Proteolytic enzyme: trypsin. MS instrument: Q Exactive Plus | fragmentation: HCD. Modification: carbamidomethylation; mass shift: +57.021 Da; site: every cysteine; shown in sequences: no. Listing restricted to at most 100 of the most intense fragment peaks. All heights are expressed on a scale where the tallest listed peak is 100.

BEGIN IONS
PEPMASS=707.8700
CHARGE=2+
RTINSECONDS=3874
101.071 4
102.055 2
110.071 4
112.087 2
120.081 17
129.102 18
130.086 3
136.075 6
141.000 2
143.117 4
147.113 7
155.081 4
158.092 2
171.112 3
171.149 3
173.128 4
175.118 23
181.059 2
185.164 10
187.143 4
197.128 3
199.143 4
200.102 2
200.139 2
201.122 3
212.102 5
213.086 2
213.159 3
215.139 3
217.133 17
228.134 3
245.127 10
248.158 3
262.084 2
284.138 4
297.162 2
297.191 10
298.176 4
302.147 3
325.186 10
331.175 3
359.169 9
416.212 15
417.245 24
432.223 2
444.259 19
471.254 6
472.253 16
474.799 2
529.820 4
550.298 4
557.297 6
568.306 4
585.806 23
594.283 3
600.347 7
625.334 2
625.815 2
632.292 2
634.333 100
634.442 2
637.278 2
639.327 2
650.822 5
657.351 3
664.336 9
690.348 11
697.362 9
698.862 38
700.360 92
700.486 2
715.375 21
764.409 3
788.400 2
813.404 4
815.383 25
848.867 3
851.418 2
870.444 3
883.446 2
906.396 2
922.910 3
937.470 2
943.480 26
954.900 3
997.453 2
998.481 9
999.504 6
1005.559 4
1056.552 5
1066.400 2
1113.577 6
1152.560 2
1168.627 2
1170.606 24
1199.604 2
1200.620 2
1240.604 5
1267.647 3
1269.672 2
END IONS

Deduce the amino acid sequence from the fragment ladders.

The 2+ precursor at m/z 707.8700 corresponds to a neutral mass of 1413.725 Da.

The y series goes from the C-terminus, and its starting value is water plus a proton (19.018):
y1 175.118: +156.100 = R
y3 417.245: +242.127 = possibly E + L/I, or K + N
y? 700.360: +283.115 = possibly P + W
y? 815.383: +115.023 = D
y? 943.480: +128.097 = K
y? 1056.552: +113.072 = L/I
y? 1113.577: +57.025 = G
y? 1170.606: +57.029 = G
y? 1267.647: +97.041 = P
Subtracting the last y ion from MH+: 147.09 = F

b series, N-terminal end first, starting from the mass of a proton (1.007):
b2 245.127: +244.120 = possibly F + P, or L/I + M
b3 302.147: +57.020 = G
b4 359.169: +57.022 = G
b5 472.253: +113.084 = L/I
b6 600.347: +128.094 = K
b7 715.375: +115.028 = D
b? 998.481: +283.106 = a gap that this step does not resolve
b? 1240.604: +242.123 = possibly E + L/I, or K + N
Whole peptide (MH+, less water) minus the last b ion: 156.12 = R

Sequence with mass gaps: FPGGLKD<gap 283.106><gap 242.123>R. L = Leu or Ile.

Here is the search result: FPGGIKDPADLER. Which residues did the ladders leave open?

283.106 = PAD (calculated 283.117)
242.123 = LE (calculated 242.127)
Its calculated mass is 1413.725 Da, and the precursor gives 1413.725.

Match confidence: 99%
Labelled peaks: y1 +R 175.118, y3 +LE 417.245, y6 +PAD 700.360, y7 +D 815.383, y8 +K 943.480, y9 +I 1056.552, y10 +G 1113.577, y10^2 557.297, y11 +G 1170.606, y11^2 585.806, y12 +P 1267.647, y12^2 634.333, b2 +FP 245.127, b3 +G 302.147, b4 +G 359.169, b5 +I 472.253, b6 +K 600.347, b7 +D 715.375, b10 +PAD 998.481, b12 +LE 1240.604, y1-17 158.092, y12-18^2 625.334, y12-17^2 625.815, b3-18 284.138, b7-18 697.362, a2 217.133, a4 331.175, a5 444.259, precursor-18^2 698.862, internal GI-28 143.117, internal PG 155.081, internal GI 171.112, internal PGG 212.102, internal DP 213.086, internal GGI 228.134, internal PGGI 325.186, internal PGGIKD 568.306, imm. E 102.055, imm. R-17 112.087, imm. F 120.081